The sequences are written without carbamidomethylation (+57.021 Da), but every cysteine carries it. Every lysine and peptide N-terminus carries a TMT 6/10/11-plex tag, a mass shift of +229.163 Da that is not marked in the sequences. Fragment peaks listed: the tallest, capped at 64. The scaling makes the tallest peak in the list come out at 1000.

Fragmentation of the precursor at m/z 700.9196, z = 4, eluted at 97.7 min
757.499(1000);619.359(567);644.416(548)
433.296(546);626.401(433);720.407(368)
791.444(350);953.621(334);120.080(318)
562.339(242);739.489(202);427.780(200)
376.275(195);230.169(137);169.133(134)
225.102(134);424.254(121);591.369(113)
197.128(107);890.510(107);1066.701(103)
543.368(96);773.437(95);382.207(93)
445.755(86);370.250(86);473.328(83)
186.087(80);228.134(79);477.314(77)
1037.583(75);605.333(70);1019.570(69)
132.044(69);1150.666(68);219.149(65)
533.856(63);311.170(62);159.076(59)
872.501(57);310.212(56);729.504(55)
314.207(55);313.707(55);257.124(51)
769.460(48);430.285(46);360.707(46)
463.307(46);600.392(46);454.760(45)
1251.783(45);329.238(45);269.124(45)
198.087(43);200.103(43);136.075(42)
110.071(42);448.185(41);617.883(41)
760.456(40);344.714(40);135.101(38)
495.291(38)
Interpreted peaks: 757.50 b5+, 619.36 y4+, 644.42 b4+, 433.30 y2+, 626.40 b4-H2O+, 720.41 y5+, 791.44 y6+, 953.62 b7+, 120.08 Imm-F, 562.34 y3+, 739.49 b5-H2O+, 376.28 y1+, 230.17 tag ion, 169.13 internal PV-CO, 424.25 internal PVLN, 197.13 internal PV, 890.51 y7+, 1066.70 b8+, 543.37 b3+, 773.44 y6-H2O+, 445.76 y7++, 186.09 internal NA, 228.13 internal LN, 1037.58 y8+, 1019.57 y8-H2O+, 1150.67 y9+, 159.08 internal TG, 872.50 y7-H2O+, 310.21 internal LPV, 729.50 a5+, 314.21 internal SII, 257.12 internal NAA, 430.29 b2+, 360.71 y5++, 1251.78 b10+, 329.24 b1+, 200.10 internal AQ, 495.29 internal PVLNA
Best hit: VTLTLPVLNAAQSIIFVATGEGK
Chance of being right: 99%
Not ruled out: none in contention
Modifications: only the fixed ones
Formula: C123[13C]8H220N28[15N]2O36
Calculated monoisotopic mass: 2799.6516 Da
Precursor error: -0.8 ppm
Bond coverage: 17 of 22
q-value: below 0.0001
Source protein: 6-phosphogluconolactonase (Pgls, Q9CQ60)

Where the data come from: Organism: Mus musculus. The sample: strain: C57BL/6N; sex: male and female mixed in TMT set. Protease for the digest: trypsin. Run on Orbitrap Exploris 240, fragmented with HCD.